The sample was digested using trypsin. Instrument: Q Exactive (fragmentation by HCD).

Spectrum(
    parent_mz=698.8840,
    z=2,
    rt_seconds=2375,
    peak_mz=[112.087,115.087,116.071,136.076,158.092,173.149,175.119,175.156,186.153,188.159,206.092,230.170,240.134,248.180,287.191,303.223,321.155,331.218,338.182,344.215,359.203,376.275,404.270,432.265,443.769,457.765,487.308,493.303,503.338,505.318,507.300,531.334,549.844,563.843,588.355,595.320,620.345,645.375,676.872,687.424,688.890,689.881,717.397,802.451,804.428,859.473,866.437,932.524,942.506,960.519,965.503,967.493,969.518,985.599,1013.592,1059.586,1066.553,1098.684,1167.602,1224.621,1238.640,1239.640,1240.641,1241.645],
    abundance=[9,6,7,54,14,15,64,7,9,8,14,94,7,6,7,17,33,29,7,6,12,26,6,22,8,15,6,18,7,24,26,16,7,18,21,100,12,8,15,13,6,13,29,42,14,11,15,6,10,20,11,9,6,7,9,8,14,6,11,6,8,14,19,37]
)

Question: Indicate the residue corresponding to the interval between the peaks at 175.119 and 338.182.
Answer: Here the gap is 163.063, a match for tyrosine (Y) with its residue mass of 163.063.

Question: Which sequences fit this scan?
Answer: (tmt)-TTVGVDGTVYR
Confidence: high

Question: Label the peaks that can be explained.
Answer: R-NH3 immonium 112.09, Y immonium 136.08, y1-NH3 158.09, y1 175.12, whole tag 230.17, a1 303.22, y2-NH3 321.16, b1 331.22, y2 338.18, a2 404.27, b2 432.27, a3 503.34, b3 531.33, b4 588.36, y5 595.32, b5 687.42, precursor-H2O++ 689.88, b6 802.45, b7 859.47, y8 866.44, a8 932.52, b8-H2O 942.51, b8 960.52, y9 965.50, b9 1059.59, y10 1066.55